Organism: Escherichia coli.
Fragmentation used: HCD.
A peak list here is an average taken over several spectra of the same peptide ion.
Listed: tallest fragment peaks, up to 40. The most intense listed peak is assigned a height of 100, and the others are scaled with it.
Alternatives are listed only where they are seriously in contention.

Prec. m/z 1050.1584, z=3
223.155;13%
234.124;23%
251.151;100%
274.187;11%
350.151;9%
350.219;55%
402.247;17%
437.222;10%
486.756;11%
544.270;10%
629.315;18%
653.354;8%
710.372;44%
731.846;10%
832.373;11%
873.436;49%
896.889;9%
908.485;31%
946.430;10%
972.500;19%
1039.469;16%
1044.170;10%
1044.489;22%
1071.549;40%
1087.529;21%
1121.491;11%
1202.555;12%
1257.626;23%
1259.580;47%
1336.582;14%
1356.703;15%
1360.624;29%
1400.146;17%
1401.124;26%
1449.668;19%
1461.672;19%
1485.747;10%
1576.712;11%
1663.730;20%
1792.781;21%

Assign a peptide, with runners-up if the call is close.
LHVKDDTVYWVESDTTGDDVYGNHQVR
Match probability: 0.99
Alternative assignments: -

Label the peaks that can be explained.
{"y2+": 274.187, "y3+": 402.247, "y5+": 653.354, "y6+": 710.372, "y7+": 873.436, "y7++": 437.222, "y8+": 972.500, "y8++": 486.756, "y9+": 1087.529, "y9++": 544.270, "y10+": 1202.555, "y11+": 1259.580, "y12+": 1360.624, "y13+": 1461.672, "y14+": 1576.712, "y15+": 1663.730, "y15++": 832.373, "y16+": 1792.781, "y16++": 896.889, "y17++": 946.430, "y18++": 1039.469, "y24++": 1400.146, "y25++": 1449.668, "b2+": 251.151, "b3+": 350.219, "b8+": 908.485, "b9+": 1071.549, "b10+": 1257.626, "b10++": 629.315, "b11+": 1356.703, "b12+": 1485.747, "a2+": 223.155, "p-H2O+++": 1044.170, "p-NH3+++": 1044.489, "internal YW": 350.151}

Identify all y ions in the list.
y2, y3, y5, y6, y7, y8, y9, y10, y11, y12, y13, y14, y15, y16, y17, y18, y24 and y25.

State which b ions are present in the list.
b2, b3, b8, b9, b10, b11 and b12.